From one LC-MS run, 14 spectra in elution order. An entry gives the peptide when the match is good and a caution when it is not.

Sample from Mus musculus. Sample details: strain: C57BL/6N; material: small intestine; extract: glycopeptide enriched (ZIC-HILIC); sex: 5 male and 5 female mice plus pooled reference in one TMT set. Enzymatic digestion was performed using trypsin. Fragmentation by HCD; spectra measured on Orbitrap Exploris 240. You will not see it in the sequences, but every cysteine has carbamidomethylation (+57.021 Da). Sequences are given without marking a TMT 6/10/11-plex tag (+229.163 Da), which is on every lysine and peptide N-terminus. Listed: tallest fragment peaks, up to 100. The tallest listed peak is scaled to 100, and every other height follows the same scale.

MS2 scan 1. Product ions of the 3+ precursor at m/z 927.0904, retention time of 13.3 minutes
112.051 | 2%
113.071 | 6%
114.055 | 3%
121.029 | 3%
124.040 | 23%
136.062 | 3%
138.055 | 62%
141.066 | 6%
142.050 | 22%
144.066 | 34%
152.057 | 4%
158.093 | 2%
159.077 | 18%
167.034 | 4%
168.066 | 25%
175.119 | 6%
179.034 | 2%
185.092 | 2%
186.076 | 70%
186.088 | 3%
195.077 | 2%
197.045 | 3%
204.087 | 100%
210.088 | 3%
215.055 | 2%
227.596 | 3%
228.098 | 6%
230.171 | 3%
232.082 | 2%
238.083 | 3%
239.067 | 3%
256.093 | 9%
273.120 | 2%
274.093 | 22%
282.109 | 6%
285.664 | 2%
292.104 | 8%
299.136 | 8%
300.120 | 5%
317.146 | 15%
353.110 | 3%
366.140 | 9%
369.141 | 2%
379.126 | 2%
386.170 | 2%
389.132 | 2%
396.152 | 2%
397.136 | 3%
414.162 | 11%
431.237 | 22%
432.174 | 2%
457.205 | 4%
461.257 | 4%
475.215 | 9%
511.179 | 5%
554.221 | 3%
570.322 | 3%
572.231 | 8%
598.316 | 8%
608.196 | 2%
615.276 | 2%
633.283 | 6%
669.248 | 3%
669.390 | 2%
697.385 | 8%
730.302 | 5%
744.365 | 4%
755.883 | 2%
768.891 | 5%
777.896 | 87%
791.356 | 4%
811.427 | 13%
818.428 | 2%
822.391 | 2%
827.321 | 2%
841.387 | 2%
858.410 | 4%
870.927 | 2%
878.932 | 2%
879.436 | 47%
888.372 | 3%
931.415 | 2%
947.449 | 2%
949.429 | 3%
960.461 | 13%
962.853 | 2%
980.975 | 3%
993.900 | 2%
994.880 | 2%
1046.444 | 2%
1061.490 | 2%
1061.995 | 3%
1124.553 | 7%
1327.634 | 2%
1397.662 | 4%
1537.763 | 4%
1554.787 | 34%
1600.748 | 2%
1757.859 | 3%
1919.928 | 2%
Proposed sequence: GSSHVNPTDANAR + O-linked sugar of composition HexNAc3Hex2NeuAc1 (+1224.439 Da) (site open) - 0.90
Measured neutral mass: 2778.249 Da
Assignments: 138.055 HexNAc fragment oxonium, 144.066 HexNAc fragment oxonium, 158.093 y1-NH3, 168.066 HexNAc-2H2O oxonium, 175.119 y1, 186.076 HexNAc-H2O oxonium, 186.088 AN internal, 204.087 HexNAc oxonium, 230.171 intact tag, 274.093 NeuAc-H2O oxonium, 292.104 NeuAc oxonium, 366.140 HexHexNAc oxonium, 431.237 y4, 461.257 b3, 570.322 a4, 598.316 b4, 669.390 a5, 697.385 b5, 744.365 y7, 777.896 Y0²⁺, 811.427 b6, 841.387 y8-NH3, 858.410 y8, 879.436 Y1²⁺, 1124.553 b9, 1554.787 Y0, 1757.859 Y1

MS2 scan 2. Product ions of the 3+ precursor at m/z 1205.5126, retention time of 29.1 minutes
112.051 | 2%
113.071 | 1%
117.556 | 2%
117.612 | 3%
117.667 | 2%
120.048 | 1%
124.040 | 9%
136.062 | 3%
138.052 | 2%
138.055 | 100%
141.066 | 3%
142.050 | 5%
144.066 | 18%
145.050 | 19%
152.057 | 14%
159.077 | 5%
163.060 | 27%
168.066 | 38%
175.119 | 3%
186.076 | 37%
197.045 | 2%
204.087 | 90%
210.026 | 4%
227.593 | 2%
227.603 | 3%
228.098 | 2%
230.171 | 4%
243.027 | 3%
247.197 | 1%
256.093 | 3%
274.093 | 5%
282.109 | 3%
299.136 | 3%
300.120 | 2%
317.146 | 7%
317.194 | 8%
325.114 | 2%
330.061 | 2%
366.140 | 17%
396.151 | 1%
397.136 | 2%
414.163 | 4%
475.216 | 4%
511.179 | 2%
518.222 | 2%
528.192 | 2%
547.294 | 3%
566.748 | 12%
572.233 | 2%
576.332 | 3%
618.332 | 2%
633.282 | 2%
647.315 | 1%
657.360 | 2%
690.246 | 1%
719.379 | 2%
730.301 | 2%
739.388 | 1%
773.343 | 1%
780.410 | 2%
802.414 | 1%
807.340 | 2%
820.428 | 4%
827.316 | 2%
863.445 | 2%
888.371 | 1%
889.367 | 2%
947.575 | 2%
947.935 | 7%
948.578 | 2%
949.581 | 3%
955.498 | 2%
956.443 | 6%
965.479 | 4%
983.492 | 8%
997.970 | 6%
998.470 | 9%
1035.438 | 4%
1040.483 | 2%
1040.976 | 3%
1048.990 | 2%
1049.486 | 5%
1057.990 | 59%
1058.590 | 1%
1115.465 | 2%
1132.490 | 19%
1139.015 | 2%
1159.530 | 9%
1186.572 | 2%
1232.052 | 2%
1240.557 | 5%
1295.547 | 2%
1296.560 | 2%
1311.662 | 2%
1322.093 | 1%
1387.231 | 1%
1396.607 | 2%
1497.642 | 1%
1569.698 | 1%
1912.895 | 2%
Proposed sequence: NATTYPPMCSQDAAR with an N-glycan of about 1703 Da, composition not settled - 0.90
Measured neutral mass: 3613.516 Da
Assignments: 138.055 HexNAc fragment oxonium, 144.066 HexNAc fragment oxonium, 168.066 HexNAc-2H2O oxonium, 175.119 y1, 186.076 HexNAc-H2O oxonium, 204.087 HexNAc oxonium, 230.171 intact tag, 317.194 y3, 366.140 HexHexNAc oxonium, 518.222 y9²⁺, 528.192 Hex2HexNAc oxonium, 566.748 y10²⁺, 647.315 y6, 780.410 b5, 807.340 y7, 956.443 Y0²⁺, 1035.438 y9, 1057.990 Y1²⁺, 1115.465 y10-NH3, 1132.490 y10, 1159.530 Y2²⁺, 1240.557 Y3²⁺, 1295.547 y11, 1296.560 y11 isotope, 1396.607 y12, 1497.642 y13

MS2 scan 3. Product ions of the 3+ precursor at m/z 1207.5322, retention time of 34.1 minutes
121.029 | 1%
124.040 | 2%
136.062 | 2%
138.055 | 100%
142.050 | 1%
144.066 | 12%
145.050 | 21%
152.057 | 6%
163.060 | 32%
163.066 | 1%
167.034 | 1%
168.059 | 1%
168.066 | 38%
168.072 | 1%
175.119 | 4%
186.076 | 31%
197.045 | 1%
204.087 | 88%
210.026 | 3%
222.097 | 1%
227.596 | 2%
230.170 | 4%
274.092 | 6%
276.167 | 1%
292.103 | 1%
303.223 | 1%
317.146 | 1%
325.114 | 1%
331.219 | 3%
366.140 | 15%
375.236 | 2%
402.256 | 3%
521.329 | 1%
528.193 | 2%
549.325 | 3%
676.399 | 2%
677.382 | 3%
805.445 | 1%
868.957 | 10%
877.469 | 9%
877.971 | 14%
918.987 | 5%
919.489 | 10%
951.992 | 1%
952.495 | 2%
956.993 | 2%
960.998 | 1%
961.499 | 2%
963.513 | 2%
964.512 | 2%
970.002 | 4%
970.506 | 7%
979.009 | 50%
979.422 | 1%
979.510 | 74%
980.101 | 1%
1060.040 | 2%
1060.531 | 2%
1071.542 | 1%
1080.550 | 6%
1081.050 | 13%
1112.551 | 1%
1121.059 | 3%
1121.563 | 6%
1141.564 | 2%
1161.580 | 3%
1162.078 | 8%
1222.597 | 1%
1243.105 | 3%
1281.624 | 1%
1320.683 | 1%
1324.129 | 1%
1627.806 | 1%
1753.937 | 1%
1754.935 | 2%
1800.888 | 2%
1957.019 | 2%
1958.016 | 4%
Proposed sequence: TAFQNGTESTIVTR with an N-glycan of about 1865 Da, composition not settled, taking the precursor as the M+2 isotope peak - 0.90
Measured neutral mass: 3619.575 Da
Assignments: 138.055 HexNAc fragment oxonium, 144.066 HexNAc fragment oxonium, 168.066 HexNAc-2H2O oxonium, 175.119 y1, 186.076 HexNAc-H2O oxonium, 204.087 HexNAc oxonium, 230.170 intact tag, 276.167 y2, 303.223 a1, 331.219 b1, 366.140 HexHexNAc oxonium, 375.236 y3, 402.256 b2, 521.329 a3, 528.193 Hex2HexNAc oxonium, 549.325 b3, 676.399 y6, 677.382 b4, 805.445 y7, 877.469 Y0²⁺, 877.971 Y0²⁺ isotope, 963.513 y9, 979.009 Y1²⁺, 979.510 Y1²⁺ isotope, 1060.531 b8-H2O, 1080.550 Y2²⁺, 1081.050 Y2²⁺ isotope, 1161.580 Y3²⁺, 1162.078 Y3²⁺ isotope, 1753.937 Y0, 1754.935 Y0 isotope, 1957.019 Y1, 1958.016 Y1 isotope

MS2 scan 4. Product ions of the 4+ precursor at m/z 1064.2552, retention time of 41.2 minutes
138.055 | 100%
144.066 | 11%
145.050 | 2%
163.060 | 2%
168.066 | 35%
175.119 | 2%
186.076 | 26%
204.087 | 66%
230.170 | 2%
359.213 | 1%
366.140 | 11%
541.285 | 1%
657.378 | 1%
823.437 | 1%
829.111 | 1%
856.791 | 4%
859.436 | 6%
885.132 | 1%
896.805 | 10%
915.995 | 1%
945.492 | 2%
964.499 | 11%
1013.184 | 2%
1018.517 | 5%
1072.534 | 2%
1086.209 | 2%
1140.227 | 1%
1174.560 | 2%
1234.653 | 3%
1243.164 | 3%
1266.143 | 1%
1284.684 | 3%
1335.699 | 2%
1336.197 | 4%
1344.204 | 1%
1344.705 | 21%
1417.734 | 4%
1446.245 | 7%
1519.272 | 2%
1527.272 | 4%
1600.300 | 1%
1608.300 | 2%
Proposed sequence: EGLQSDWEVSKINGTHAR with an N-glycan of about 1769 Da, composition not settled - 0.90
Measured neutral mass: 4252.992 Da
Assignments: 138.055 HexNAc fragment oxonium, 144.066 HexNAc fragment oxonium, 168.066 HexNAc-2H2O oxonium, 175.119 y1, 186.076 HexNAc-H2O oxonium, 204.087 HexNAc oxonium, 230.170 intact tag, 359.213 b1, 366.140 HexHexNAc oxonium, 541.285 y5, 657.378 b4, 829.111 Y0³⁺, 859.436 b6, 896.805 Y1³⁺, 945.492 Y1+Fuc³⁺, 1013.184 Y2+Fuc³⁺, 1018.517 Y3³⁺, 1072.534 Y4³⁺, 1174.560 b8, 1243.164 Y0²⁺, 1344.705 Y1²⁺, 1417.734 Y1+Fuc²⁺, 1446.245 Y2²⁺, 1519.272 Y2+Fuc²⁺, 1527.272 Y3²⁺, 1608.300 Y4²⁺

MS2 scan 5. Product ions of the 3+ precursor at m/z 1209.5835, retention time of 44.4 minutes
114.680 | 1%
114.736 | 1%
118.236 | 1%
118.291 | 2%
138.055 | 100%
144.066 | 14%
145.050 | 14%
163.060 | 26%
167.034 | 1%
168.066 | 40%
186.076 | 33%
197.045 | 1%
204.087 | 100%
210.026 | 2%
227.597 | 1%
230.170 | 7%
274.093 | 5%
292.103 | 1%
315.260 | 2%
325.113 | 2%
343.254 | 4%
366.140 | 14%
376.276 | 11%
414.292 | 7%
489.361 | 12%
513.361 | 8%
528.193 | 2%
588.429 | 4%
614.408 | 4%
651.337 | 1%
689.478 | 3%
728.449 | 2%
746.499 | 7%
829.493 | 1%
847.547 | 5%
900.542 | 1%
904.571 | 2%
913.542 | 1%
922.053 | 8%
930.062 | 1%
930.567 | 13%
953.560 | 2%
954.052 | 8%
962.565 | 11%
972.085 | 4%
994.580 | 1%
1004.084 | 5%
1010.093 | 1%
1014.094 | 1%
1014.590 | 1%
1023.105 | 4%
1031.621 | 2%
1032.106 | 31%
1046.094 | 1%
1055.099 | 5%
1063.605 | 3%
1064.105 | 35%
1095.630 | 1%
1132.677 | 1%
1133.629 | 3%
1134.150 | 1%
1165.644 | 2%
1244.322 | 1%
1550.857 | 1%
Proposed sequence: LAVTNTTM[+15.9949]TGTVLK, glycosylated (about 1703 Da of glycan, composition uncertain) - 0.90
Measured neutral mass: 3625.729 Da
Assignments: 138.055 HexNAc fragment oxonium, 144.066 HexNAc fragment oxonium, 168.066 HexNAc-2H2O oxonium, 186.076 HexNAc-H2O oxonium, 204.087 HexNAc oxonium, 230.170 intact tag, 315.260 a1, 343.254 b1, 366.140 HexHexNAc oxonium, 376.276 y1, 414.292 b2, 489.361 y2, 513.361 b3, 528.193 Hex2HexNAc oxonium, 588.429 y3, 614.408 b4, 689.478 y4, 728.449 b5, 746.499 y5, 829.493 b6, 847.547 y6, 962.565 Y0²⁺, 994.580 y7, 1064.105 Y1²⁺, 1095.630 y8, 1132.677 y9-CH4SO, 1165.644 Y2²⁺

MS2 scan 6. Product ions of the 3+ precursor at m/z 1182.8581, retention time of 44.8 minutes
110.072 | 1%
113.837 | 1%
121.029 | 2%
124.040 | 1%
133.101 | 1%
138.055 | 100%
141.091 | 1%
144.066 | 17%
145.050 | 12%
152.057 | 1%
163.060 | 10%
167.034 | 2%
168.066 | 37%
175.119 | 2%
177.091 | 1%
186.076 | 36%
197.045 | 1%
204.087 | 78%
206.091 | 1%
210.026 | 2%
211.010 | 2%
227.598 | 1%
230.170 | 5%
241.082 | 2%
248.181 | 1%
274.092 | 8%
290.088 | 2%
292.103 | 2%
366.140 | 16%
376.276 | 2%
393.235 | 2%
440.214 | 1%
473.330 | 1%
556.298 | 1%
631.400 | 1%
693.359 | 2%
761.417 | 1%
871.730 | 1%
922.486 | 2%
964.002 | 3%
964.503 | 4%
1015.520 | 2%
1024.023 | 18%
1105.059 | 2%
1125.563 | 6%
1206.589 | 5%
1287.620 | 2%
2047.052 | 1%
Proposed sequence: YYHGELSYLNVTR with an N-glycan of about 1703 Da, composition not settled - 0.90
Measured neutral mass: 3545.552 Da
Assignments: 110.072 imm(H), 138.055 HexNAc fragment oxonium, 144.066 HexNAc fragment oxonium, 168.066 HexNAc-2H2O oxonium, 175.119 y1, 186.076 HexNAc-H2O oxonium, 204.087 HexNAc oxonium, 230.170 intact tag, 366.140 HexHexNAc oxonium, 393.235 b1, 440.214 b5²⁺, 556.298 b2, 693.359 b3, 922.486 Y0²⁺, 1024.023 Y1²⁺, 1125.563 Y2²⁺, 1206.589 Y3²⁺, 1287.620 Y4²⁺, 2047.052 Y1

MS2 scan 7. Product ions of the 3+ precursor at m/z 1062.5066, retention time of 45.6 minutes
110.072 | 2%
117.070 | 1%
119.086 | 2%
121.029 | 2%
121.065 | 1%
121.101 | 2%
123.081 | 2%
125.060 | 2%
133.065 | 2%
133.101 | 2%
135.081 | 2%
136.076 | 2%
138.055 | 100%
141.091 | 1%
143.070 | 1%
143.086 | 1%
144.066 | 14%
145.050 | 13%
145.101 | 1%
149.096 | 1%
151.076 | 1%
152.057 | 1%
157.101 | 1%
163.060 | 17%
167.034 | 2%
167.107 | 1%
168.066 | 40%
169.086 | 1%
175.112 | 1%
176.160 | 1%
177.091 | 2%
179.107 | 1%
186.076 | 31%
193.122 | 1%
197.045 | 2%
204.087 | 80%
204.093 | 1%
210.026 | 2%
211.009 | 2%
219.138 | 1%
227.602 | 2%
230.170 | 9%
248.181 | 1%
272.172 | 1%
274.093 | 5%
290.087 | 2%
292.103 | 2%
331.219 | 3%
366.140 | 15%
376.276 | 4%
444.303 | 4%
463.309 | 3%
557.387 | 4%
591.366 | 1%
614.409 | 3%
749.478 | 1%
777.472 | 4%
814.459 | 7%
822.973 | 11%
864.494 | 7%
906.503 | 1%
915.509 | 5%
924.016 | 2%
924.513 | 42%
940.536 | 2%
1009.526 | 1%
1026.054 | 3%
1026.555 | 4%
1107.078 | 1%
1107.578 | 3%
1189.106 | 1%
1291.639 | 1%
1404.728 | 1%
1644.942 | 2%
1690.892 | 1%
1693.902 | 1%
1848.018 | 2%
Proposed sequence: TLLGYYNQSK carrying about 1541 Da of N-glycan of unsettled composition - 0.90
Measured neutral mass: 3184.498 Da
Assignments: 136.076 imm(Y), 138.055 HexNAc fragment oxonium, 144.066 HexNAc fragment oxonium, 168.066 HexNAc-2H2O oxonium, 186.076 HexNAc-H2O oxonium, 204.087 HexNAc oxonium, 230.170 intact tag, 331.219 b1, 366.140 HexHexNAc oxonium, 376.276 y1, 444.303 b2, 463.309 y2, 557.387 b3, 591.366 y3, 614.409 b4, 749.478 a5, 777.472 b5, 822.973 Y0²⁺, 924.513 Y1²⁺, 940.536 b6, 1026.054 Y2²⁺, 1026.555 Y2²⁺ isotope, 1107.078 Y3²⁺, 1107.578 Y3²⁺ isotope, 1644.942 Y0, 1848.018 Y1

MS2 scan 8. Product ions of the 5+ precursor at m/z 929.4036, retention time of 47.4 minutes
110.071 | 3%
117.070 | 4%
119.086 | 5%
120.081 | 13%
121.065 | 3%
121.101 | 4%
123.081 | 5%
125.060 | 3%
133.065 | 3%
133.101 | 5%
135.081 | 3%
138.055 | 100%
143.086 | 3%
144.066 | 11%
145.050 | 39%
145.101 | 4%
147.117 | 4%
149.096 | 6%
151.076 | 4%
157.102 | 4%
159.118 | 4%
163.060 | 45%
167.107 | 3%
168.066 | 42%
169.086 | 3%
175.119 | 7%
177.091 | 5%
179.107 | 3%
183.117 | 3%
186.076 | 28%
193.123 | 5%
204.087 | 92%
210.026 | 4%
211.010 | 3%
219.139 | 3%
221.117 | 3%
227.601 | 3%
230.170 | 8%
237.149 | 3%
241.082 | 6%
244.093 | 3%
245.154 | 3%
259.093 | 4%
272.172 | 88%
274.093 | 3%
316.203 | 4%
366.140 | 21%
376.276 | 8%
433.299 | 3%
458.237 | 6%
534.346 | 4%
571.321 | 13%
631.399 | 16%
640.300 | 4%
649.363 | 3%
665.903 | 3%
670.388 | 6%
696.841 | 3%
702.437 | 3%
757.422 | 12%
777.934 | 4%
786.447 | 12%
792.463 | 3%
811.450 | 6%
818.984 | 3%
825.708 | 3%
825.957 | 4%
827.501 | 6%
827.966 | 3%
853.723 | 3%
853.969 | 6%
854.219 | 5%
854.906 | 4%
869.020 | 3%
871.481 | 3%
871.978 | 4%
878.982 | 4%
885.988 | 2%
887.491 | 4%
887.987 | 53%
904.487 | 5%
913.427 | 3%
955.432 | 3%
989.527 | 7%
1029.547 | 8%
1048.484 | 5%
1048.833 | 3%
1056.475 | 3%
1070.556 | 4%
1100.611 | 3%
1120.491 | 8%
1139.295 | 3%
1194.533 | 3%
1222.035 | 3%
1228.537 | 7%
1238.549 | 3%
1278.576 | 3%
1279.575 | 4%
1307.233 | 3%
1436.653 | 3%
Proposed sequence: no reliable match
Measured neutral mass: 4641.982 Da

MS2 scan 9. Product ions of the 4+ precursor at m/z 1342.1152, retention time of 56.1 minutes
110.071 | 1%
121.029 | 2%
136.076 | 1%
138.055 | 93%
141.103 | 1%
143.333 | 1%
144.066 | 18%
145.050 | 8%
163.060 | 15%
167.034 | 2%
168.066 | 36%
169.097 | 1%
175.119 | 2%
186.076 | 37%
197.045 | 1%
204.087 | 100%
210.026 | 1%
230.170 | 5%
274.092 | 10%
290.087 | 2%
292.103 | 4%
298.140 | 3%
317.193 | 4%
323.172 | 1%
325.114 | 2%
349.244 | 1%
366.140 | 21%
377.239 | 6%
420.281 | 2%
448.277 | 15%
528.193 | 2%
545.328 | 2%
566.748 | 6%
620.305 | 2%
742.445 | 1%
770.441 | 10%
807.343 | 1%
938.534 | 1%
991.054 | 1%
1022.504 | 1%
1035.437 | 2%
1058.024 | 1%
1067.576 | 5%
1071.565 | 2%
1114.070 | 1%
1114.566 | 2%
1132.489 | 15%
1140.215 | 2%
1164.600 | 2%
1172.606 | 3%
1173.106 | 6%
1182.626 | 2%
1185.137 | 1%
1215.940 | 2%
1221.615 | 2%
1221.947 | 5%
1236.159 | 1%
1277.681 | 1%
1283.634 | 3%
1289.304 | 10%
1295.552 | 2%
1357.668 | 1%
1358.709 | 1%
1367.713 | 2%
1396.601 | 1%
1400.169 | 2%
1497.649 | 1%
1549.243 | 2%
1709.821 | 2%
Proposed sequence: FAPPQPAEPWSSVKNATTYPPMCSQDAAR carrying about 1703 Da of N-glycan of unsettled composition - 0.90
Measured neutral mass: 5364.432 Da
Assignments: 136.076 imm(Y), 138.055 HexNAc fragment oxonium, 141.103 AP-CO internal, 144.066 HexNAc fragment oxonium, 168.066 HexNAc-2H2O oxonium, 169.097 AP internal, 175.119 y1, 186.076 HexNAc-H2O oxonium, 204.087 HexNAc oxonium, 230.170 intact tag, 298.140 PAE internal, 317.193 y3, 323.172 PPQ internal, 349.244 a1, 366.140 HexHexNAc oxonium, 377.239 b1, 420.281 a2, 448.277 b2, 528.193 Hex2HexNAc oxonium, 545.328 b3, 566.748 y10²⁺, 620.305 PPQPAE internal, 742.445 a5, 770.441 b5, 807.343 y7, 938.534 b7, 991.054 b14²⁺, 1035.437 y9, 1067.576 b8, 1132.489 y10, 1221.615 Y0³⁺, 1221.947 Y0³⁺ isotope, 1289.304 Y1³⁺, 1295.552 y11, 1396.601 y12, 1497.649 y13

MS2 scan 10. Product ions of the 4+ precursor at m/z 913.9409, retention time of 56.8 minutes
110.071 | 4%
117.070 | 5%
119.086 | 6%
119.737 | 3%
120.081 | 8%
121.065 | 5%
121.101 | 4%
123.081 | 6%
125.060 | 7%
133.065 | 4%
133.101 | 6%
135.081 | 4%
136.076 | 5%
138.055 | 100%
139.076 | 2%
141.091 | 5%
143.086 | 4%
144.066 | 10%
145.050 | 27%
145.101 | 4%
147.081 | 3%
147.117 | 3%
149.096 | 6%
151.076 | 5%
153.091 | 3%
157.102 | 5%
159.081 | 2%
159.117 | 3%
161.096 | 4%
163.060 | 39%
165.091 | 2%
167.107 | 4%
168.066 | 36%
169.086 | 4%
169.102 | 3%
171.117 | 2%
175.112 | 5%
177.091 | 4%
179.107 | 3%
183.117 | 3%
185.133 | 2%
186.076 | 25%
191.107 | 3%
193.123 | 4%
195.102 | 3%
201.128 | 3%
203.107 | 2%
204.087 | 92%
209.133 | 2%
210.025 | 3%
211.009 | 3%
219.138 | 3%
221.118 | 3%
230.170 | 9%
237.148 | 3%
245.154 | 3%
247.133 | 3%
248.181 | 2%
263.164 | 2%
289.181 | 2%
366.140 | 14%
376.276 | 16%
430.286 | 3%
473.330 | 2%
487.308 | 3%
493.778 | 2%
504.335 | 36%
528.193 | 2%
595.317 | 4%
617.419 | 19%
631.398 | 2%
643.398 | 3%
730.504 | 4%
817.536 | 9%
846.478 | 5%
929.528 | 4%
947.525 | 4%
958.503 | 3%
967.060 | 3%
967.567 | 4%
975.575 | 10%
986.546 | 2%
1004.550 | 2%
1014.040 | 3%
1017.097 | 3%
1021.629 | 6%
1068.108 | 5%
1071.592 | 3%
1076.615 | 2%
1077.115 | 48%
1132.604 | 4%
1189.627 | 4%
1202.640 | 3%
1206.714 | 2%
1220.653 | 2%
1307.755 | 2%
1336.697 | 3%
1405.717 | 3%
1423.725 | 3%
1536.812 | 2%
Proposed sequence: SIN[+1702.5813]VTGQGFSLIQK - 0.90
Error: +4.9 ppm | Intensity explained: 59% | Measured neutral mass: 3651.734 Da
Assignments: 120.081 imm(F), 138.055 HexNAc fragment oxonium, 144.066 HexNAc fragment oxonium, 168.066 HexNAc-2H2O oxonium, 186.076 HexNAc-H2O oxonium, 204.087 HexNAc oxonium, 230.170 intact tag, 366.140 HexHexNAc oxonium, 376.276 y1, 430.286 b2, 487.308 y2-NH3, 504.335 y2, 528.193 Hex2HexNAc oxonium, 617.419 y3, 643.398 b4, 730.504 y4, 817.536 y5, 929.528 b7, 975.575 Y0²⁺, 986.546 b8, 1021.629 y7, 1077.115 Y1²⁺, 1202.640 b10-H2O, 1206.714 y9, 1220.653 b10, 1307.755 y10

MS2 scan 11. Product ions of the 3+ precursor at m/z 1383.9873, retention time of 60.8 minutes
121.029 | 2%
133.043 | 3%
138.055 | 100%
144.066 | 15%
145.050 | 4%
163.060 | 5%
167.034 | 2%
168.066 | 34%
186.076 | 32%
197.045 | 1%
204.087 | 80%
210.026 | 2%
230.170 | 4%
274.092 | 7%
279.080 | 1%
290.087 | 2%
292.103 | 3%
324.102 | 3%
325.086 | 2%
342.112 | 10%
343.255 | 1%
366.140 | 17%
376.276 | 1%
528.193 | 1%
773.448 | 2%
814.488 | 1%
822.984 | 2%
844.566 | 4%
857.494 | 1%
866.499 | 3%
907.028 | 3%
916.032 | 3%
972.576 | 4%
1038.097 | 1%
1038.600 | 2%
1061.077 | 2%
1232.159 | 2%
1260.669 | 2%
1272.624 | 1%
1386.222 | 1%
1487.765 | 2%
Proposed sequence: unidentified
Measured neutral mass: 4148.940 Da

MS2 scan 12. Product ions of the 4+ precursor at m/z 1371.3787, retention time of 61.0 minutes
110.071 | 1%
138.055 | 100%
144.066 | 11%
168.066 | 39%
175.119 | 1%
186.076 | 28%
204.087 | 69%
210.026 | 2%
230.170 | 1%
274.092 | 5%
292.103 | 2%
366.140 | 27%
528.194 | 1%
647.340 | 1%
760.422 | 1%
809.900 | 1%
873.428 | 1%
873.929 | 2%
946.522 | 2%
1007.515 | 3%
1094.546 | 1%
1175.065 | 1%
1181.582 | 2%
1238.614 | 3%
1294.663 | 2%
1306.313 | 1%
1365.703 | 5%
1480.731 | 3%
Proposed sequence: not identified
Measured neutral mass: 5481.486 Da

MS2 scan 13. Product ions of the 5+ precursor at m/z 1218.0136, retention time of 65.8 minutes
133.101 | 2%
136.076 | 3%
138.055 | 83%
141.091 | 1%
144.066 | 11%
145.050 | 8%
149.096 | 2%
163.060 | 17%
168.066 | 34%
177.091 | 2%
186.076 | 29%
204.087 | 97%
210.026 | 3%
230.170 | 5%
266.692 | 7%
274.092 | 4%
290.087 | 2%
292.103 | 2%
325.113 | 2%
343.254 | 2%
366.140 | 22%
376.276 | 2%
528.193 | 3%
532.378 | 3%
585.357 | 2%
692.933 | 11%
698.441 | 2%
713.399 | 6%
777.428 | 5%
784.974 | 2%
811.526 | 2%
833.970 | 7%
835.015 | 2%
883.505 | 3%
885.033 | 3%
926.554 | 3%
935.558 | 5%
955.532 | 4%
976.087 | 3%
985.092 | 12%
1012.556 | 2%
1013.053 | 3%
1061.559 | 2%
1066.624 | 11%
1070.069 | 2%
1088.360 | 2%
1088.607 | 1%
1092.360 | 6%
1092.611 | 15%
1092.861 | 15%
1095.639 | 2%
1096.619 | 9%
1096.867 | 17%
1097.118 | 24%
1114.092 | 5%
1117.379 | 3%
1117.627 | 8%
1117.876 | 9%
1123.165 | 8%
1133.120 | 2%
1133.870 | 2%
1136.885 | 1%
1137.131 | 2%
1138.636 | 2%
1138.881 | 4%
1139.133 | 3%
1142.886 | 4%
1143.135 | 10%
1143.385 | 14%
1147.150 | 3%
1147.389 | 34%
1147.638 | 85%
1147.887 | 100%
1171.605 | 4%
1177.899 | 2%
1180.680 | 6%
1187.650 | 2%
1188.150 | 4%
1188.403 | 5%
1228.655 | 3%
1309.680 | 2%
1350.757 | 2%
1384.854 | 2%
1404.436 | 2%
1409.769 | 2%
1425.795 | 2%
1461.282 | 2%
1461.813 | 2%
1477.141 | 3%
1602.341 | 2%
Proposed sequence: none found
Measured neutral mass: 6085.032 Da

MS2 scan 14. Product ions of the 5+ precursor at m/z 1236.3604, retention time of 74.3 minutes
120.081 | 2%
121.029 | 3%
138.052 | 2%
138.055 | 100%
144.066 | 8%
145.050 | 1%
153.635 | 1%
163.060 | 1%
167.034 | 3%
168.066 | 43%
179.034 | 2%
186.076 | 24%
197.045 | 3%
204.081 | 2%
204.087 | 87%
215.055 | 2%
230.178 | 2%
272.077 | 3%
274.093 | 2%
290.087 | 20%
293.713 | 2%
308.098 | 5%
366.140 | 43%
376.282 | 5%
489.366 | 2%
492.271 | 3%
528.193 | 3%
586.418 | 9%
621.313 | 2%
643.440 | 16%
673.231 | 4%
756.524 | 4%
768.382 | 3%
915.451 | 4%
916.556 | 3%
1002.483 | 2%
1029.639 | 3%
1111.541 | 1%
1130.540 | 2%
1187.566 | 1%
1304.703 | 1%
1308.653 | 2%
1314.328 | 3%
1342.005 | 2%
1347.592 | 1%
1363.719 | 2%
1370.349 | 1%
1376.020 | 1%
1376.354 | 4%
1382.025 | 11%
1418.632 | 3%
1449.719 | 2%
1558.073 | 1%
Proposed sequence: FDEFFSQGCAPGYEKNSTLCDLCIGPLK plus an N-glycan near 2237 Da; its composition is open - 0.90
Measured neutral mass: 6176.766 Da
Assignments: 120.081 imm(F), 138.055 HexNAc fragment oxonium, 144.066 HexNAc fragment oxonium, 168.066 HexNAc-2H2O oxonium, 186.076 HexNAc-H2O oxonium, 204.087 HexNAc oxonium, 290.087 NeuGc-H2O oxonium, 293.713 y3²⁺, 308.098 NeuGc oxonium, 366.140 HexHexNAc oxonium, 376.282 y1, 489.366 y2, 492.271 b2, 528.193 Hex2HexNAc oxonium, 586.418 y3, 621.313 b3, 643.440 y4, 756.524 y5, 768.382 b4, 915.451 b5, 916.556 y6, 1002.483 b6, 1029.639 y7, 1111.541 b15²⁺, 1130.540 b7, 1187.566 b8, 1304.703 y9, 1314.328 Y0³⁺, 1347.592 b9, 1382.025 Y1³⁺, 1418.632 b10, 1449.719 Y2³⁺